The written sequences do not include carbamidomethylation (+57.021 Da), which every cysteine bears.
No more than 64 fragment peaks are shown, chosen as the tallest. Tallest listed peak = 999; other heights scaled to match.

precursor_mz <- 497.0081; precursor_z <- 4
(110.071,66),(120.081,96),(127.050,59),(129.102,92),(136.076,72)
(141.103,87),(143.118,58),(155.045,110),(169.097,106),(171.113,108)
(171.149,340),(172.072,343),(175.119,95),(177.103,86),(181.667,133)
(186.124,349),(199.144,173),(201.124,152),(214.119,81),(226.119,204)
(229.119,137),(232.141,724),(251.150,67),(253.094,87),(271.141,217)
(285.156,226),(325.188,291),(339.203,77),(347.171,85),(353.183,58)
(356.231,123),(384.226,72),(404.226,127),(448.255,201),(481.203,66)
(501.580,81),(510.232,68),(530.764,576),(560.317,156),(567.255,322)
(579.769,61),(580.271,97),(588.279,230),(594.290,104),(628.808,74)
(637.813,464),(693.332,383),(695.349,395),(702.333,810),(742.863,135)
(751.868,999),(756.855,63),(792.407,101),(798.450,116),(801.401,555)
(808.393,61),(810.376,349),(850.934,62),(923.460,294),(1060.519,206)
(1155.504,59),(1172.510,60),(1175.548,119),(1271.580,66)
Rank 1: LGNVVVEVDHLDKGYDGR, almost certain, 99%
Mods: none
Elemental formula: C86H137N25O29
Calculated mass: 1984.0014 Da
Mass error: +1.0 ppm
Intensity explained: 79%
Bonds covered: 16 of 17
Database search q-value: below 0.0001
Source protein: Energy-dependent translational throttle protein EttA (ettA, P9WQK3)
Organism: Mycobacterium tuberculosis
Measured neutral mass: 1984.003 Da
Interpreted peaks: y1 at 175.119, y2 at 232.141, y3 at 347.171, y4 at 510.232, y5 at 567.255, y6 at 695.349, y7 at 810.376, y8 at 923.460, y9 at 1060.519, y9^2 at 530.764, y10 at 1175.548, y10^2 at 588.279, y11^2 at 637.813, y12^2 at 702.333, y13^2 at 751.868, y13^3 at 501.580, y14^2 at 801.401, y15^2 at 850.934, b2 at 171.113, b3 at 285.156, b4 at 384.226, y10-17^2 at 579.769, y11-18^2 at 628.808, y12-18^2 at 693.332, y13-18^2 at 742.863, a2 at 143.118, a4 at 356.231, int VV-28 at 171.149, int GN at 172.072, int KG at 186.124, int VV at 199.144, int VE-28 at 201.124, int NV at 214.119, int VE at 229.119, int HL at 251.150, int DH at 253.094, int GNV at 271.141, int EVDH at 481.203, imm H at 110.071, imm Y at 136.076

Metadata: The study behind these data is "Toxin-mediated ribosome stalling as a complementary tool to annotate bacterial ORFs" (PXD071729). Source organism: Mycobacterium tuberculosis H37Rv. Digestion was done with trypsin. Recorded on Orbitrap Eclipse.